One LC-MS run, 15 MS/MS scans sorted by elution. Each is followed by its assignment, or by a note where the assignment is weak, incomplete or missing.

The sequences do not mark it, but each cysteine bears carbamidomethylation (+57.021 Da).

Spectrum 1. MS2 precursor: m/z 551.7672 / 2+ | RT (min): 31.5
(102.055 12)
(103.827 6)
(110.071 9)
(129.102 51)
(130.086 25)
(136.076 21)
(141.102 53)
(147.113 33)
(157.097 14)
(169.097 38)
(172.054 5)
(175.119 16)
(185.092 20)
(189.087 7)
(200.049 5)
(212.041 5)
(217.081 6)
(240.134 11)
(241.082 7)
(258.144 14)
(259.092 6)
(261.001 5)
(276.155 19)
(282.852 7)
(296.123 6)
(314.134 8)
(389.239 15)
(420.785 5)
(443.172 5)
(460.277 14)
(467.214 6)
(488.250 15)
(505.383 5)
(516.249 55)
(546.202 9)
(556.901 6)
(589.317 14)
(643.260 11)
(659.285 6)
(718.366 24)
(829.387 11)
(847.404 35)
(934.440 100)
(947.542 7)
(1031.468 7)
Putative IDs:
1. APSEEEALEK: 99%
Modifications: none
Neutral mass: 1101.520 Da
Peaks accounted for:
147.113 y1
276.155 y2
389.239 y3
460.277 y4
589.317 y5
718.366 y6
847.404 y7
934.440 y8
516.249 y9 2+
169.097 b2
643.260 b6
129.102 y1-H2O
130.086 y1-NH3
258.144 y2-H2O
829.387 y7-H2O
141.102 a2
157.097 int PS-CO
185.092 int PS
189.087 int SE-CO
217.081 int SE
241.082 int EE-H2O
259.092 int EE
296.123 int PSE-H2O
314.134 int PSE
102.055 immonium E

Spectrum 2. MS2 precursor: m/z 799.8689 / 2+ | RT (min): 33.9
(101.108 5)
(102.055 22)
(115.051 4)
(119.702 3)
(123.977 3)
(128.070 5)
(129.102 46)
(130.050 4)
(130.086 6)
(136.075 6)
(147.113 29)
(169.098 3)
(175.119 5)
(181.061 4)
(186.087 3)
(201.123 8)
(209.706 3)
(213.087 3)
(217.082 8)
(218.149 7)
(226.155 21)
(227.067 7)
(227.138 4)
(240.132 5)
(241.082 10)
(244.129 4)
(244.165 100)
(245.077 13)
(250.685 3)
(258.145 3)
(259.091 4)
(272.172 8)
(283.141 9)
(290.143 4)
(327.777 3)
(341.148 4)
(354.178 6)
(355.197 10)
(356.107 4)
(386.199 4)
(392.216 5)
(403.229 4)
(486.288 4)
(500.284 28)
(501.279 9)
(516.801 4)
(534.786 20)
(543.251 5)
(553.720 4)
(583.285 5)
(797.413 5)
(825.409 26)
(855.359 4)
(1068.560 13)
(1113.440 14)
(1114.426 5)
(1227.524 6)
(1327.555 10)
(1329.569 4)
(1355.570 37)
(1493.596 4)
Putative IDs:
1. GGEGDDPAREELEPK: 90%
Modifications: none
Neutral mass: 1597.723 Da
Peaks accounted for:
147.113 y1
244.165 y2
486.288 y4
1068.560 y9
534.786 y9 2+
115.051 b2
855.359 b9
1113.440 b11
1355.570 b13
129.102 y1-H2O
130.086 y1-NH3
226.155 y2-H2O
227.138 y2-NH3
355.197 y3-H2O
583.285 y10-H2O 2+
169.098 int PA
213.087 int DP
241.082 int EE-H2O
259.091 int EE
101.108 immonium K
102.055 immonium E

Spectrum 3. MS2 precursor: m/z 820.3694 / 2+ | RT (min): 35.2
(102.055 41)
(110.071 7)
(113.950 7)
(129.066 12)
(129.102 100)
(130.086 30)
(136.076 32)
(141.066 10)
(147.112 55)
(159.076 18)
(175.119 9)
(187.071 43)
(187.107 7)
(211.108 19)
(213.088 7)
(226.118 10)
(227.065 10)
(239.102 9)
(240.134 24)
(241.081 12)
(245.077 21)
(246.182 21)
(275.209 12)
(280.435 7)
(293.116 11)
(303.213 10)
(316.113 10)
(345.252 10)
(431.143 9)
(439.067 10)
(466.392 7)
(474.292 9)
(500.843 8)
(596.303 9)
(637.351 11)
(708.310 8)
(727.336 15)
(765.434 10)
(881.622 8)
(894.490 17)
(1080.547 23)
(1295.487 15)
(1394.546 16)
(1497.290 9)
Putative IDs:
1. GEEDEGEEKYEVVK: 99%
Modifications: none
Neutral mass: 1638.724 Da
Peaks accounted for:
147.112 y1
246.182 y2
345.252 y3
474.292 y4
637.351 y5
894.490 y7
1080.547 y9
727.336 y12 2+
187.071 b2
316.113 b3
431.143 b4
1295.487 b11
1394.546 b12
129.102 y1-H2O
130.086 y1-NH3
596.303 y10-H2O 2+
159.076 a2
227.065 int ED-H2O
245.077 int ED
102.055 immonium E
136.076 immonium Y

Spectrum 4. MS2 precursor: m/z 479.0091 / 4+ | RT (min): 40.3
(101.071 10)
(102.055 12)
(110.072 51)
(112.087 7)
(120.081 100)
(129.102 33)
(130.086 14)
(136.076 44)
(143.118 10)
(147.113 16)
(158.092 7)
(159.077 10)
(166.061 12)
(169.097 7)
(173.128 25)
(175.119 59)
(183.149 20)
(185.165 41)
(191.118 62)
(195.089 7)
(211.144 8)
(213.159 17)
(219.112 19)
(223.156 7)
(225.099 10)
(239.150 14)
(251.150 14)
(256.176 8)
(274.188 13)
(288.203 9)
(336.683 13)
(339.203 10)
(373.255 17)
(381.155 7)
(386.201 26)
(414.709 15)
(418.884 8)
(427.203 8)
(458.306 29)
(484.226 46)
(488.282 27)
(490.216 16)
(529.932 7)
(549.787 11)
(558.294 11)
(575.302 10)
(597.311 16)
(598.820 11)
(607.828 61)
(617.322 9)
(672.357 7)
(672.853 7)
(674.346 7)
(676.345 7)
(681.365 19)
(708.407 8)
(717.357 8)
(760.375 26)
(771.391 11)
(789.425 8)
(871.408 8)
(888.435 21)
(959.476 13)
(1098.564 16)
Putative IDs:
1. IVIHQSHPLQYIGHDR: 99%
Modifications: none
Neutral mass: 1912.007 Da
Peaks accounted for:
175.119 y1
427.203 y3
484.226 y4
597.311 y5
760.375 y6
888.435 y7
1098.564 y9
549.787 y9 2+
529.932 y13 3+
213.159 b2
158.092 y1-NH3
871.408 y7-NH3
717.357 y12-NH3 2+
185.165 a2
339.203 int PLQ
490.216 int HQSH
101.071 immonium Q
110.072 immonium H
112.087 immonium R-NH3
136.076 immonium Y
Apparently also in the isolation window: AFVRPSGTEDVVR (3+, m/z 478.26): b2 219.112, y2 274.188, y3 373.255, y4 488.282, y5 617.322, y9 959.476

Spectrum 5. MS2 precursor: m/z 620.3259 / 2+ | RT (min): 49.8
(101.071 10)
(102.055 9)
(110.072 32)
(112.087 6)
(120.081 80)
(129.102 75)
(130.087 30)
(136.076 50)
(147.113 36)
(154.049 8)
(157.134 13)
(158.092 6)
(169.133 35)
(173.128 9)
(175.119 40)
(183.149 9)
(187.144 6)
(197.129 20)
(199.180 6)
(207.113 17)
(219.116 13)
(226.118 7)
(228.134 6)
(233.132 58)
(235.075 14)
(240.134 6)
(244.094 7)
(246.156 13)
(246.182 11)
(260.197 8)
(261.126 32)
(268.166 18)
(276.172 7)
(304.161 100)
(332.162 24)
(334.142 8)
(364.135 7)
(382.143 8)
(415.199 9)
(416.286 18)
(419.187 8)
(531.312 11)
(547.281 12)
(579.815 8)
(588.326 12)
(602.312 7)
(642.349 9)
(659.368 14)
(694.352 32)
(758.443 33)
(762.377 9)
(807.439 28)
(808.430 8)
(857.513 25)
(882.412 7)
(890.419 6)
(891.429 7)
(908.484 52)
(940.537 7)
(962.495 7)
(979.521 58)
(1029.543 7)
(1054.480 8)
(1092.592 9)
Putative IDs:
1. M(ox)LATLFKDER: 99%
Modifications: oxidation on M1
Neutral mass: 1238.637 Da
Peaks accounted for:
175.119 y1
304.161 y2
419.187 y3
547.281 y4
694.352 y5
807.439 y6
908.484 y7
979.521 y8
261.126 b2
332.162 b3
158.092 y1-NH3
962.495 y8-NH3
197.129 b2-CH4SO
268.166 b3-CH4SO
415.199 b4-H2O
233.132 a2
588.326 precursor-CH4SO 2+
276.172 int FK
102.055 immonium E
112.087 immonium R-NH3
120.081 immonium F

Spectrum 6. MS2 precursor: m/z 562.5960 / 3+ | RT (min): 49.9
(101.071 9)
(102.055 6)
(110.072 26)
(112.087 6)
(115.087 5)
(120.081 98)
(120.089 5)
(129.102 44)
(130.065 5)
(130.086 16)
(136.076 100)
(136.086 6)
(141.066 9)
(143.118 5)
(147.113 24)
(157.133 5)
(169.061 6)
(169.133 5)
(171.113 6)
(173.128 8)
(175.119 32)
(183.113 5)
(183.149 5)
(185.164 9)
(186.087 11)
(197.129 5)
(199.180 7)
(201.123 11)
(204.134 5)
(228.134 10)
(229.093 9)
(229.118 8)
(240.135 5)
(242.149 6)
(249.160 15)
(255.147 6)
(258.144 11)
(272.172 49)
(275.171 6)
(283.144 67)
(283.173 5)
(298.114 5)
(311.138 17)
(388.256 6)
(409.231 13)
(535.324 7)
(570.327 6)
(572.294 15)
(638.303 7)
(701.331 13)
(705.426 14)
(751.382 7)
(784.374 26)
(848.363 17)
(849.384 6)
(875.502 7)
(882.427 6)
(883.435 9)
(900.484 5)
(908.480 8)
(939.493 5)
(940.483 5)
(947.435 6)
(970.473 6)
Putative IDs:
1. FYLNNSVM(ox)EYHPR: 99%
Modifications: oxidation on M8
Neutral mass: 1684.766 Da
Peaks accounted for:
175.119 y1
272.172 y2
409.231 y3
572.294 y4
701.331 y5
848.363 y6
947.435 y7
311.138 b2
255.147 y2-NH3
784.374 y6-CH4SO
883.435 y7-CH4SO
970.473 y8-CH4SO
283.144 a2
228.134 int LN
229.093 int NN
102.055 immonium E
110.072 immonium H
112.087 immonium R-NH3
120.081 immonium F
136.076 immonium Y

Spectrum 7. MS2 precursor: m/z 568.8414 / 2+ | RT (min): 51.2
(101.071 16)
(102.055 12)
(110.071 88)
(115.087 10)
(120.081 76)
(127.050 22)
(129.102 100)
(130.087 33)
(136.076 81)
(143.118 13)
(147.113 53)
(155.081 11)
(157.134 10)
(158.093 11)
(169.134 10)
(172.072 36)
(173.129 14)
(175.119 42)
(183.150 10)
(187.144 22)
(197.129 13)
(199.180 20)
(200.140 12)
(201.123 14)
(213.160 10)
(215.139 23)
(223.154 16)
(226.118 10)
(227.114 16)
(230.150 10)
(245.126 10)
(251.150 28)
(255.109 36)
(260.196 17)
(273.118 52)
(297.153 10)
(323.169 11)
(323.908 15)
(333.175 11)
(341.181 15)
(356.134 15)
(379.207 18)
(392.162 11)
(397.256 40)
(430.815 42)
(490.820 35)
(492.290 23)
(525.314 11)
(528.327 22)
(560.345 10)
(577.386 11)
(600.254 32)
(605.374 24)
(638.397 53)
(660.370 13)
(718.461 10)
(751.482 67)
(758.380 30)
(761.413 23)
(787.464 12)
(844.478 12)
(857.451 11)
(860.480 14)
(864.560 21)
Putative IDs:
1. GNTLLLQHLK: 99%
Modifications: none
Neutral mass: 1135.668 Da
Peaks accounted for:
147.113 y1
260.196 y2
397.256 y3
525.314 y4
638.397 y5
751.482 y6
864.560 y7
172.072 b2
273.118 b3
129.102 y1-H2O
130.087 y1-NH3
255.109 b3-H2O
245.126 a3
379.207 int LQH
492.290 int LLQH
101.071 immonium Q
110.071 immonium H

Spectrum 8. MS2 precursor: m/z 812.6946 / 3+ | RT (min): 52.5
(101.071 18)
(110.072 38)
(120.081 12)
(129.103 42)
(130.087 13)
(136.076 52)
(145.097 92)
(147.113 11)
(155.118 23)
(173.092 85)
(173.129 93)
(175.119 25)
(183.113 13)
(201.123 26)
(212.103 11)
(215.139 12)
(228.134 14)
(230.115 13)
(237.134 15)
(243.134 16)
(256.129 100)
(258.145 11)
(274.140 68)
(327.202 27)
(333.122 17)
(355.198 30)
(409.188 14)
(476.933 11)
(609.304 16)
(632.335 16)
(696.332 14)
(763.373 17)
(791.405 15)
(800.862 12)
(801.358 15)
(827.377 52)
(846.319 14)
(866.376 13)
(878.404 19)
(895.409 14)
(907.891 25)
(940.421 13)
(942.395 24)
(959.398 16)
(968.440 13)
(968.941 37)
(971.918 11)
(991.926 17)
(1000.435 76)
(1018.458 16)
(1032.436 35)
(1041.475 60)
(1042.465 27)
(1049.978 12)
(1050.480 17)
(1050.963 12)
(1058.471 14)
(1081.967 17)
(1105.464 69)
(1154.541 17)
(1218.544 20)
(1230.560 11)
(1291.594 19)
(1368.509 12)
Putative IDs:
1. TATVGGAM(ox)MGSTHIYDMSTVM(ox)SR: 90%
2. TATVGGAMM(ox)GSTHIYDMSTVM(ox)SR: 5%
Positional isomers that this scan does not fully resolve.
Modifications: oxidation on M8 and oxidation on M21
Neutral mass: 2435.062 Da
Peaks accounted for, taking the likeliest candidate:
175.119 y1
409.188 y3
609.304 y5
696.332 y6
827.377 y7
942.395 y8
1105.464 y9
800.862 y14 2+
866.376 y15 2+
1032.436 y19 2+
1081.967 y20 2+
173.092 b2
274.140 b3
1218.544 b13
632.335 y6-CH4SO
763.373 y7-CH4SO
878.404 y8-CH4SO
1000.435 y19-CH4SO 2+
1049.978 y20-CH4SO 2+
256.129 b3-H2O
355.198 b4-H2O
145.097 a2
173.129 int TV-CO
183.113 int TV-H2O
201.123 int TV
258.145 int TVG
333.122 int GGAM(ox)
110.072 immonium H
136.076 immonium Y
801.358 y14 2+ isotope
1050.480 y20-CH4SO 2+ isotope

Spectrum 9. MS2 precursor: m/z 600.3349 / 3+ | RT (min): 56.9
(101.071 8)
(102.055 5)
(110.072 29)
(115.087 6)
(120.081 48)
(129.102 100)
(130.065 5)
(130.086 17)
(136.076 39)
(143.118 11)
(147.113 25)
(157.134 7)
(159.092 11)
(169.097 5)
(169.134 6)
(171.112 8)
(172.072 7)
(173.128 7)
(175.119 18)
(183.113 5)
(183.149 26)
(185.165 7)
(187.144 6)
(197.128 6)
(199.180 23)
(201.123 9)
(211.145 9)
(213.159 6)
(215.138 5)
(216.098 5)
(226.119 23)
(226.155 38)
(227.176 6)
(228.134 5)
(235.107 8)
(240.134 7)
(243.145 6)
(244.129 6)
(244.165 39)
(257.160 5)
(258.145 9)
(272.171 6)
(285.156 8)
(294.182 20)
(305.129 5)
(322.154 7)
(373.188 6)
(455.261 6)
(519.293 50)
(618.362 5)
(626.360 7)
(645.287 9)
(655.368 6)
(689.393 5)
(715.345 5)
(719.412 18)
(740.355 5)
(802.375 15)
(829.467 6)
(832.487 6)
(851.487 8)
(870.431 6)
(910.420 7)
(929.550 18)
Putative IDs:
1. KNSWEPKPITVPQFK: 99%
Modifications: none
Neutral mass: 1797.983 Da
Peaks accounted for:
147.113 y1
294.182 y2
519.293 y4
618.362 y5
719.412 y6
832.487 y7
929.550 y8
243.145 b2
645.287 b5
870.431 b7
689.393 b12 2+
129.102 y1-H2O
130.086 y1-NH3
226.119 b2-NH3
373.188 int PQF
101.071 immonium Q
102.055 immonium E
120.081 immonium F
159.092 immonium W

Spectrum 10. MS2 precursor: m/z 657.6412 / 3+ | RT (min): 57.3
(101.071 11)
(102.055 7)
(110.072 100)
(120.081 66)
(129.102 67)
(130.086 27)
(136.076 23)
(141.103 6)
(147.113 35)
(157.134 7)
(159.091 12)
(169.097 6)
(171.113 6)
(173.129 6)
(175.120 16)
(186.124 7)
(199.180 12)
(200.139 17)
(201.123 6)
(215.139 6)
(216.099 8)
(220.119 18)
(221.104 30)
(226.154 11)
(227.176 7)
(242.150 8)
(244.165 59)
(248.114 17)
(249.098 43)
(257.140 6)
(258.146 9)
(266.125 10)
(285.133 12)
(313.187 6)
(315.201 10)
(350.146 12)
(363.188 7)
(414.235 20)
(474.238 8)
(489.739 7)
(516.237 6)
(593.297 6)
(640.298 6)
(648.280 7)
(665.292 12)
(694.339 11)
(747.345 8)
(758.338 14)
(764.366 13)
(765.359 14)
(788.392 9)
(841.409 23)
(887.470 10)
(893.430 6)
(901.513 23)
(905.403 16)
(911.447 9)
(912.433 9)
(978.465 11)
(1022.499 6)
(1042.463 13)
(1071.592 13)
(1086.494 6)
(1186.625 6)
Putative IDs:
1. QHTTTNVFHFTFM(ox)SEK: 90%
Modifications: oxidation on M13
Neutral mass: 1969.902 Da
Peaks accounted for:
147.113 y1
363.188 y3
758.338 y6
905.403 y7
1042.463 y8
266.125 b2
285.133 b5 2+
129.102 y1-H2O
130.086 y1-NH3
258.146 y2-H2O
593.297 y5-CH4SO
694.339 y6-CH4SO
841.409 y7-CH4SO
978.465 y8-CH4SO
248.114 b2-H2O
249.098 b2-NH3
350.146 b3-NH3
665.292 b6-H2O
764.366 b7-H2O
765.359 b7-NH3
911.447 b8-H2O
101.071 a1
216.099 int TN
102.055 immonium E
110.072 immonium H
120.081 immonium F

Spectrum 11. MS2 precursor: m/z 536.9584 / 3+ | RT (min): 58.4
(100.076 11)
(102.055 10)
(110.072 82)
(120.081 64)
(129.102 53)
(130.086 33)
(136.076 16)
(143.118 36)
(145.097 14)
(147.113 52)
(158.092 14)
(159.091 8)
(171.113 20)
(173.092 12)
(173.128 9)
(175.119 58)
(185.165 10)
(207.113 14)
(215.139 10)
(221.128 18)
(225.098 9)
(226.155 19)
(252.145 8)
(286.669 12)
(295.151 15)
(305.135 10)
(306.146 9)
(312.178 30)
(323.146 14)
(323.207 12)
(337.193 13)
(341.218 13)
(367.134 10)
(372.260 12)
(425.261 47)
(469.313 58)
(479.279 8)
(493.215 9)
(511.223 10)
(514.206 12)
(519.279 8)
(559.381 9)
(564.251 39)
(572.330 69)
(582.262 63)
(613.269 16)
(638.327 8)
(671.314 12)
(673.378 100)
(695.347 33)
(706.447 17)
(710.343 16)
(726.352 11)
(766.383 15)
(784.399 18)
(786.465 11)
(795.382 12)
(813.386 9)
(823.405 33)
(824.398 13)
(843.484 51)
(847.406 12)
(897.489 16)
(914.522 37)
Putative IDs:
1. NAHSTAIAGLTFLHR: 99%
Modifications: none
Neutral mass: 1607.853 Da
Peaks accounted for:
175.119 y1
312.178 y2
425.261 y3
572.330 y4
286.669 y4 2+
673.378 y5
337.193 y5 2+
786.465 y6
843.484 y7
914.522 y8
323.146 b3
511.223 b5
582.262 b6
695.347 b7
766.383 b8
823.405 b9
897.489 y8-NH3
305.135 b3-H2O
493.215 b5-H2O
564.251 b6-H2O
158.092 a2
295.151 a3
143.118 int GL-CO
145.097 int TA-CO
171.113 int GL
173.092 int TA
215.139 int LT
225.098 int HS
110.072 immonium H
120.081 immonium F

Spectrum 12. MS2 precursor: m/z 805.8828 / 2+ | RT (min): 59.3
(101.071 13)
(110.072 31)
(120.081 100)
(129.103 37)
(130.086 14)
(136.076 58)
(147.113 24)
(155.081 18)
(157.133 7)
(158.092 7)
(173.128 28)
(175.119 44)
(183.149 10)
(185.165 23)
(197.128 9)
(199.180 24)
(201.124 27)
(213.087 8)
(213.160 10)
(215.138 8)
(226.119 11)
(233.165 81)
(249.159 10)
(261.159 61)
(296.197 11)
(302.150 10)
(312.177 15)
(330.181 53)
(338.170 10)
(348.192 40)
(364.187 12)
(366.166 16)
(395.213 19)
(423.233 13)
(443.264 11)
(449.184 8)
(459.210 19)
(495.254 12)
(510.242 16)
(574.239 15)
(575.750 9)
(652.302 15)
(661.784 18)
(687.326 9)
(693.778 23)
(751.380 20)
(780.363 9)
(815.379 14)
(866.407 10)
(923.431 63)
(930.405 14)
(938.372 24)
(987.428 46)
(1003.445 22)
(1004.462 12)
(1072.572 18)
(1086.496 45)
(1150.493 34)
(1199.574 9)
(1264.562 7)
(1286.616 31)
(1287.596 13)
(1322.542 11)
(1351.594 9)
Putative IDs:
1. FLSLYGDQIDM(ox)HR: 99%
Modifications: oxidation on M11
Neutral mass: 1609.751 Da
Peaks accounted for:
175.119 y1
312.177 y2
459.210 y3
574.239 y4
687.326 y5
815.379 y6
930.405 y7
987.428 y8
1150.493 y9
575.750 y9 2+
261.159 b2
348.192 b3
158.092 y1-NH3
395.213 y3-CH4SO
510.242 y4-CH4SO
751.380 y6-CH4SO
866.407 y7-CH4SO
923.431 y8-CH4SO
1086.496 y9-CH4SO
1199.574 y10-CH4SO
1286.616 y11-CH4SO
330.181 b3-H2O
443.264 b4-H2O
233.165 a2
173.128 int LS-CO
201.124 int LS
364.187 int SLY
101.071 immonium Q
110.072 immonium H
120.081 immonium F
136.076 immonium Y

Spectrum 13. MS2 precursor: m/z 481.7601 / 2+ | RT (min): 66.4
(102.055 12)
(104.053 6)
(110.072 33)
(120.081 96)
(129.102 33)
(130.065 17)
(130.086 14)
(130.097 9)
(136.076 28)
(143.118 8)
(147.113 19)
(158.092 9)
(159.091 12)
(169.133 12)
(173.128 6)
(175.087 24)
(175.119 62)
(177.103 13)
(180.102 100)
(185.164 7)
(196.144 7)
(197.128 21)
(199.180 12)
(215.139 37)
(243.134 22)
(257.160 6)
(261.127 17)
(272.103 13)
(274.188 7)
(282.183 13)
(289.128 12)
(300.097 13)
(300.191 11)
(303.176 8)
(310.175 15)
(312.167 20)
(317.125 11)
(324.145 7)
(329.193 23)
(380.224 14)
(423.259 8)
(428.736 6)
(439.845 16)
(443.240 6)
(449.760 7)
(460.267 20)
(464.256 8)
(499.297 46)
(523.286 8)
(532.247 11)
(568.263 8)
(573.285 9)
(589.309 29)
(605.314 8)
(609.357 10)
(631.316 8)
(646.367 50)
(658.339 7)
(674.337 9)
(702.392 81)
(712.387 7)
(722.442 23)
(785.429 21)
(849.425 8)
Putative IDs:
1. LM(ox)LEWVR: 99%
Modifications: oxidation on M2
Neutral mass: 961.506 Da
Peaks accounted for:
175.119 y1
274.188 y2
460.267 y3
589.309 y4
702.392 y5
849.425 y6
261.127 b2
158.092 y1-NH3
257.160 y2-NH3
443.240 y3-NH3
785.429 y6-CH4SO
197.128 b2-CH4SO
449.760 precursor-CH4SO 2+
102.055 immonium E
104.053 immonium M
159.091 immonium W

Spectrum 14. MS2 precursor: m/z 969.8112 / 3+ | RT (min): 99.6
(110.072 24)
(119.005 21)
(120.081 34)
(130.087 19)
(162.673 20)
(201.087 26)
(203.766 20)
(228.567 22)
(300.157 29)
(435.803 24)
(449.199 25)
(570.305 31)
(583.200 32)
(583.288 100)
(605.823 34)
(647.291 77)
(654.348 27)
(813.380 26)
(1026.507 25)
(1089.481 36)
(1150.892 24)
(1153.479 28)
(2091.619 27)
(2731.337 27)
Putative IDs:
1. KLDPAEPFAGLASSALSVFETEPGGGGM(ox)R: 60%
Neutral mass: 2906.412 Da
Peaks accounted for:
647.291 y7
1153.479 y11
654.348 b6
1026.507 b10
570.305 b11 2+
605.823 b12 2+
583.288 y7-CH4SO
813.380 y9-CH4SO
120.081 immonium F

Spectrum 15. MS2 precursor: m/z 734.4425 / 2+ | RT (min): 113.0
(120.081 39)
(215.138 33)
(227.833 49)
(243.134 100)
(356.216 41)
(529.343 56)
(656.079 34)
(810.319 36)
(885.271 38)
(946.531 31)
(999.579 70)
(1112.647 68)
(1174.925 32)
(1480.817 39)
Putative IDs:
1. LELLEEVLALGLR: 90%
Modifications: none
Neutral mass: 1466.870 Da
Peaks accounted for:
529.343 y5
999.579 y9
243.134 b2
356.216 b3
215.138 a2

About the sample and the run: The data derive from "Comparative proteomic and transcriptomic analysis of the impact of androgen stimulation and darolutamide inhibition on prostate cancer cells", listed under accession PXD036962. The sample analysed here came from Homo sapiens. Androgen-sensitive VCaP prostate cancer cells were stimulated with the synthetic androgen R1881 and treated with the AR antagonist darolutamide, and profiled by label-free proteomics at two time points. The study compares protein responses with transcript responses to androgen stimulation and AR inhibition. Recorded for this sample: strain: VCaP; material: prostate cancer cell line. The peptides come from proteins digested with trypsin. For these measurements the instrument was Q Exactive Plus and fragmentation was done by HCD.